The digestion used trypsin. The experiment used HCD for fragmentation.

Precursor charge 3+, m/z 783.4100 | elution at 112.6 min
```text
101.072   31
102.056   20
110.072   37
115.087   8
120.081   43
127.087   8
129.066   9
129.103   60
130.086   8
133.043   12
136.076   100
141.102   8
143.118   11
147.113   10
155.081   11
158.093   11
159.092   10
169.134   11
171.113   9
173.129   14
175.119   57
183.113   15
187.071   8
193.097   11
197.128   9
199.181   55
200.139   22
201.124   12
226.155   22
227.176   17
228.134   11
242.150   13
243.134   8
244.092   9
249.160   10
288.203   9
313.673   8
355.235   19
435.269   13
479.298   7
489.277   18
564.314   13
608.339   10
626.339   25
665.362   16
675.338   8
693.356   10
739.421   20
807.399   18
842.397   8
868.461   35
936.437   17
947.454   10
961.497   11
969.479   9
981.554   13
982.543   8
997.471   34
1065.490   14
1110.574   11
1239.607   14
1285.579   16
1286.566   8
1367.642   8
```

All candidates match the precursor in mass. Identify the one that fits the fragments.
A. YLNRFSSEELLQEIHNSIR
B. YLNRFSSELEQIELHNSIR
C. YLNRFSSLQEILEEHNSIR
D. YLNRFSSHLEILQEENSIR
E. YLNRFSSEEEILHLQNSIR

Choice B, YLNRFSSELEQIELHNSIR. Count the b and y ions that match: 9 for A, 12 for B, 6 for C, 3 for D and 4 for E.

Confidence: 0.99
Peak identities: imm Q = 101.072 | imm E = 102.056 | imm H = 110.072 | imm F = 120.081 | imm Y = 136.076 | y1-NH3 = 158.093 | internal SI-CO = 173.129 | y1 = 175.119 | internal SI-H2O = 183.113 | internal LN-CO = 200.139 | internal SI = 201.124 | internal LN = 228.134 | internal QI = 242.150 | internal EL = 243.134 | a2 = 249.160 | y2 = 288.203 | y5²⁺ = 313.673 | y4 = 489.277 | y5 = 626.339 | b11-H2O²⁺ = 675.338 | y6 = 739.421 | y7 = 868.461 | a8 = 969.479 | y8 = 981.554 | b8 = 997.471 | b9 = 1110.574 | b10 = 1239.607 | b11 = 1367.642